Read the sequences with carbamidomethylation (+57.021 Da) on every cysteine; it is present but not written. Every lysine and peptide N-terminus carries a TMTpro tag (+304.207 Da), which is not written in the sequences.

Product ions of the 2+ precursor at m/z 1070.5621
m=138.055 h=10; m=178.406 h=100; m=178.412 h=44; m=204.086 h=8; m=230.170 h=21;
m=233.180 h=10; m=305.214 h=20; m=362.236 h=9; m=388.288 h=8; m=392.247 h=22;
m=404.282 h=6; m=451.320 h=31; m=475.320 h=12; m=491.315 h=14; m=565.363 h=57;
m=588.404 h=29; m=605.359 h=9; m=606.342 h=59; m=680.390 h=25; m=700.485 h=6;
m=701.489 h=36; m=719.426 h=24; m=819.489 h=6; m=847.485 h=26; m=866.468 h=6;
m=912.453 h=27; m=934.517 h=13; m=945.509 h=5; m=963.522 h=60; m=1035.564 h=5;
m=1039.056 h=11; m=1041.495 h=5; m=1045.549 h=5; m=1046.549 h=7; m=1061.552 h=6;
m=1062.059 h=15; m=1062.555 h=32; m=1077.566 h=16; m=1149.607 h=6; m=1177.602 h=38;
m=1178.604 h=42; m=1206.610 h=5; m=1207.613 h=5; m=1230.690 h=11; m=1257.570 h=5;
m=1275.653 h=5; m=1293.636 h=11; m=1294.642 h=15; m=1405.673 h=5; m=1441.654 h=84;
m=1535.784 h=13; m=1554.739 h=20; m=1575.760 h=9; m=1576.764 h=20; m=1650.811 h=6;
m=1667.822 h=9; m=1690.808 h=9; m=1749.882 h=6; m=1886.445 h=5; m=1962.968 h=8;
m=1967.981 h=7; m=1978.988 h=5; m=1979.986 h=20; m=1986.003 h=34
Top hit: SVDLQSENPWDNK
Probability: 0.99
Calculated mass: 2139.1093 Da; Precursor mass error: +0.1 ppm; Precursor neutral mass: 2139.110 Da; Peptide ends: one end was not made by the enzyme; Order taken from the database: none
Fragment ions: whole tag at 305.21 | b1 at 392.25 | y1 at 451.32 | b2 at 491.32 | y2 at 565.36 | b3 at 606.34 | y3 at 680.39 | b4 at 719.43 | a5 at 819.49 | b5 at 847.49 | y4 at 866.47 | b6 at 934.52 | y5-H2O at 945.51 | y5 at 963.52 | b7-H2O at 1045.55 | b7-H2O 13C at 1046.55 | prec-H2O²⁺ at 1061.55 | prec-NH3²⁺ at 1062.06 | prec-NH3²⁺ 13C at 1062.56 | y6 at 1077.57 | a8 at 1149.61 | b8 at 1177.60 | b8 13C at 1178.60 | y7 at 1206.61 | y7 13C at 1207.61 | y8 at 1293.64 | y8 13C at 1294.64 | b11 at 1575.76

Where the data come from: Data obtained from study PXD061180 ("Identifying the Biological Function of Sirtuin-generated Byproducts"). The analysed material came from Homo sapiens. Proteins were cut into peptides with trypsin. Setup: Orbitrap Fusion Lumos, HCD.